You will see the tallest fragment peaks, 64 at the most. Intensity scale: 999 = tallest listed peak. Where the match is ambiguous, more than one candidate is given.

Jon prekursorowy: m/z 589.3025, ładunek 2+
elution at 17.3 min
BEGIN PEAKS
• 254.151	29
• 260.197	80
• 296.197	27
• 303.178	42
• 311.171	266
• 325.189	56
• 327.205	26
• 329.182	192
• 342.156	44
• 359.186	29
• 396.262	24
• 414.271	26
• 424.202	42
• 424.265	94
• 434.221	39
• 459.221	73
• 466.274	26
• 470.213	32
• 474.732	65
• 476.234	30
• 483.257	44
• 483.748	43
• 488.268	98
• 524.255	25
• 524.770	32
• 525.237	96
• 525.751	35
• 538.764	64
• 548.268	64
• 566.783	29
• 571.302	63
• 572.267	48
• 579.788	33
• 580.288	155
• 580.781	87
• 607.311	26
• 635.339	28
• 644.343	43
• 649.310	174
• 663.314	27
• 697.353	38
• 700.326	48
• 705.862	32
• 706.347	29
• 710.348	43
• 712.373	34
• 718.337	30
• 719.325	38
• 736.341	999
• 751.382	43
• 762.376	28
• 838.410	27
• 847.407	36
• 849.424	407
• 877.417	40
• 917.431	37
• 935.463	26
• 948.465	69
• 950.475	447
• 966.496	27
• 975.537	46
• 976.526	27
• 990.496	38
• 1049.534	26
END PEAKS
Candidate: GAVTISTNMAGR, probability 99%
Molecular formula: C47H84N16O17S; Calculated mass: 1176.5921 Da; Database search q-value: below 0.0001; Neutral mass: 1176.590 Da; Order not fixed by the main ion series: G1-A2, T7-N8, A10-R12
Peak assignments: y3 = 303.178 | b4-H2O = 311.171 | b4 = 329.182 | y4 = 434.221 | y6 = 649.310 | y7-H2O = 718.337 | y7 = 736.341 | y8 = 849.424 | y9 = 950.475 | y10 = 1049.534

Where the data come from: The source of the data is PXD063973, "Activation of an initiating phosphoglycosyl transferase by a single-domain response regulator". Organism(s): Myxococcus xanthus DK 1622. The sample: strain: DK1622 background; material: cells. Proteins were cut into peptides with trypsin. Tandem mass spectra were obtained on Orbitrap Exploris 480 by means of HCD fragmentation.